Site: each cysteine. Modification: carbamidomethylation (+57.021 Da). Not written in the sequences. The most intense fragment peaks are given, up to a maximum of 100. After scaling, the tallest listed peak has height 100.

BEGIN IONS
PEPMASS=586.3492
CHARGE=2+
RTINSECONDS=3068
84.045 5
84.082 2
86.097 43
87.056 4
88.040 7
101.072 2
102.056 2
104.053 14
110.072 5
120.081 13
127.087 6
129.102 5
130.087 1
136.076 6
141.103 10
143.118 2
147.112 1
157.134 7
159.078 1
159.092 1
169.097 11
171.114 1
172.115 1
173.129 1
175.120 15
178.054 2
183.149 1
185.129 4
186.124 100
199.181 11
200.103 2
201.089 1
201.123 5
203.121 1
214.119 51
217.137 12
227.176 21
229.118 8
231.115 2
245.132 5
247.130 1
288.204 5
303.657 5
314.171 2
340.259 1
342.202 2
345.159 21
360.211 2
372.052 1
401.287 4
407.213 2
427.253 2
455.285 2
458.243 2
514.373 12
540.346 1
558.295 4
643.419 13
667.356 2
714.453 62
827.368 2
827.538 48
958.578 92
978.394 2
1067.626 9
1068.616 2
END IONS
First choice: NVMIAELLLR
Match confidence: 0.99
Modified residues: none
Formula: C52H94N14O14S
Monoisotopic mass: 1170.6795 Da
Precursor mass error: +3.7 ppm
Matched intensity: 81%
Bonds covered: 8 of 9
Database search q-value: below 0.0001
Observed mass: 1170.684 Da
Stretches of unproven order: N1-V2
Fragment annotation: 186.124 [a2], 958.578 [y8], 714.453 [y6], 214.119 [b2], 827.538 [y7], 86.097 [immonium L/I], 345.159 [b3], 227.176 [internal LL], 175.120 [y1], 104.053 [immonium M], 643.419 [y5], 217.137 [internal MI-28], 514.373 [y4], 199.181 [internal LL-28], 157.134 [internal IA-28], 288.204 [y2], 84.045 [immonium E-18], 245.132 [internal MI], 185.129 [internal IA], 401.287 [y3], 87.056 [a1], 314.171 [internal IAE], 102.056 [immonium E], 458.243 [b4], 427.253 [internal IAEL], 231.115 [internal VM], 340.259 [internal LLL], 203.121 [internal VM-28], 201.089 [internal AE]

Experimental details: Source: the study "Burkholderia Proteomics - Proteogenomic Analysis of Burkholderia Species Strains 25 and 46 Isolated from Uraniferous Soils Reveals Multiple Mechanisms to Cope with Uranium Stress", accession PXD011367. The sample was obtained from Burkholderia sp. H5.7(2011). Proteins were cut into peptides with trypsin. What were the spectra measured on? Q Exactive.